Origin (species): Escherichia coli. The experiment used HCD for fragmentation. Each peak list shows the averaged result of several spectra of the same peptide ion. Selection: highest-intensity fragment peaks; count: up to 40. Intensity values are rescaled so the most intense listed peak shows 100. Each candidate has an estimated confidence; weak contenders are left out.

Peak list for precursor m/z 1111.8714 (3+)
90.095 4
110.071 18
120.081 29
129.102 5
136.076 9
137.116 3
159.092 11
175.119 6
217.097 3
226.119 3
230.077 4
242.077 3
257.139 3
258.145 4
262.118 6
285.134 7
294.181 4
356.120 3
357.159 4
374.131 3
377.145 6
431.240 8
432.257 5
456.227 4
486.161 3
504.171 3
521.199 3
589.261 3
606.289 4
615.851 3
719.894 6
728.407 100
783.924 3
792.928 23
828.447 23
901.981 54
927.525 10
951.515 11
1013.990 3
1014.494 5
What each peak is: 294.181 -> y(2) +FK, 431.240 -> y(3) +H, 1013.990 -> y(16)++, 262.118 -> b(2) +FN, 377.145 -> b(3) +D, 521.199 -> b(5) +SG, 129.102 -> y(1)-H2O, 504.171 -> b(5)-NH3, 258.145 -> SGI internal, 374.131 -> NDSG internal, 110.071 -> Imm-H, 120.081 -> Imm-F, 136.076 -> Imm-Y, 1014.494 -> y(16)++ M+1
Candidate sequences:
  FNDSGIVGCLTVTPYYNRPSQEGLYQHFK, 60%
  other, 40%